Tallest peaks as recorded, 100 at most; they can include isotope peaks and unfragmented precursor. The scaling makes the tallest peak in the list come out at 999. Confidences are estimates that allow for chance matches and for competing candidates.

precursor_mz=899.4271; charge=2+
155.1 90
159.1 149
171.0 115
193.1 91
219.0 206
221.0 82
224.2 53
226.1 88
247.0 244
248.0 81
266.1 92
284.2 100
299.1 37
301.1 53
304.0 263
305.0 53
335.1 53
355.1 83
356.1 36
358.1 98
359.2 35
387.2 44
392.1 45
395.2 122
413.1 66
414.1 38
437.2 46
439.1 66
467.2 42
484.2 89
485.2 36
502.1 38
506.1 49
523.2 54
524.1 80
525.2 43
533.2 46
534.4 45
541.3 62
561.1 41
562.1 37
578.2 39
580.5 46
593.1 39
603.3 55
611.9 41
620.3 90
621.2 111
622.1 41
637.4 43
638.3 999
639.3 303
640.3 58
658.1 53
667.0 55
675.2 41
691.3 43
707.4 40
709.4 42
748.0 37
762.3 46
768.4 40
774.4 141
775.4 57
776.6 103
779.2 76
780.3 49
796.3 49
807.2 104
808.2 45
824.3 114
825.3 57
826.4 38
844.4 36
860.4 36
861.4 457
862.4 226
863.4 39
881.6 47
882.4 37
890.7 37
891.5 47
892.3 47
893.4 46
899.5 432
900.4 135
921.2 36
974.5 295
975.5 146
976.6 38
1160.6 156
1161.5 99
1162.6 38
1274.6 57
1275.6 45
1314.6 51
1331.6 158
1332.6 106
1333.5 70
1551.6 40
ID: DMGYGNWISK(+8.01)PQEEK(+8.01)
Est. probability: 0.99
Mods: a heavy SILAC label on K10 and a heavy SILAC label on K15
Formula: C66[13C]12H116N16[15N]4O26S
Mass error: +1.2 ppm
Explained intensity: 62%
Backbone bonds with an ion: 13 of 14
Protein match: Double-stranded RNA-specific adenosine deaminase (ADAR, P55265)
Measured neutral mass: 1796.840 Da
Annotation: y1 155.1; imm. W 159.1; a2 219.0; b2 247.0; y2-H2O 266.1; y2 284.2; b3 304.0; y3-H2O 395.2; y3 413.1; a4 439.1; b4 467.2; b5-H2O 506.1; y4-H2O 523.2; b5 524.1; y4 541.3; y5-H2O or b6-H2O 620.3; b6-NH3 621.2; b6-NH3 isotope 622.1; y5 638.3; y5 isotope 639.3; y12^2+ 748.0; y6 774.4; y6 isotope 775.4; y13^2+ 776.6; b7-NH3 807.2; b7-NH3 isotope 808.2; b7 824.3; b7 isotope 825.3; y7-NH3 844.4; y7 861.4; y7 isotope 862.4; y8 974.5; y8 isotope 975.5; y9 1160.6; y9 isotope 1161.5; y10 1274.6; y10 isotope 1275.6; y11-NH3 1314.6; y11 1331.6; y11 isotope 1332.6

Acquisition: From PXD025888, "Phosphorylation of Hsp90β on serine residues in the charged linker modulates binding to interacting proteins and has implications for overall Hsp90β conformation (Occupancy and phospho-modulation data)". Origin (species): Homo sapiens. For these measurements the instrument was Orbitrap Fusion. Low-resolution MS/MS; allow 0.5 m/z on fragment masses.